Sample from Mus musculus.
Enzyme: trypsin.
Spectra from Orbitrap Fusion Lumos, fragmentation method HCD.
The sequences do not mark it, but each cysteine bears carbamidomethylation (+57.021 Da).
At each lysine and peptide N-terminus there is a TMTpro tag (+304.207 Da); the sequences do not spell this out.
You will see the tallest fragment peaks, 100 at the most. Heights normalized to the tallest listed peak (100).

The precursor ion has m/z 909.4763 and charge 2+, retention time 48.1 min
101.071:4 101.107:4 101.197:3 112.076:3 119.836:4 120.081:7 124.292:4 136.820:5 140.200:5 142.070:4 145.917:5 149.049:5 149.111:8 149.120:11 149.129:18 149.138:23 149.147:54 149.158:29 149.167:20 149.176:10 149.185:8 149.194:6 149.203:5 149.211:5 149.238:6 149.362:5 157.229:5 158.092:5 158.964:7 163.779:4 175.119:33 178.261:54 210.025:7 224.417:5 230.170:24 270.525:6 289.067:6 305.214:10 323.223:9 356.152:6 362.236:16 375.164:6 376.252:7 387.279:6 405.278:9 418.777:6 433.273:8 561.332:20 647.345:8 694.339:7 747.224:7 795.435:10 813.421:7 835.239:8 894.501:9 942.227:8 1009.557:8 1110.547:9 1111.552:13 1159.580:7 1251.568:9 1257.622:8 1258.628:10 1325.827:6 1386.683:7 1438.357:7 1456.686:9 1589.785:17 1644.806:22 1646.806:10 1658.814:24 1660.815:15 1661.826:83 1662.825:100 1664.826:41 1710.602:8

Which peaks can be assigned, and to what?
175.119: y1 +R | 647.345: y6 | 1110.547: y10 | 1257.622: y11 +F | 362.236: b1 +G | 433.273: b2 +A | 561.332: b3 +Q | 795.435: b5 +FS | 894.501: b6 +V | 1258.628: b9 +NYS | 158.092: y1-NH3 | 405.278: a2 | 101.071: imm. Q | 120.081: imm. F | 305.214: whole tag

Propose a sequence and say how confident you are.
GAQFSVNYSQGSLR (confidence 99%)

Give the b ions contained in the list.
b1, b2, b3, b5, b6 and b9.

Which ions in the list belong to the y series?
y1, y6, y10 and y11.

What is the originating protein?
Quinone oxidoreductase-like protein 2 (Cryzl2, Q3UNZ8), residues 209 to 222.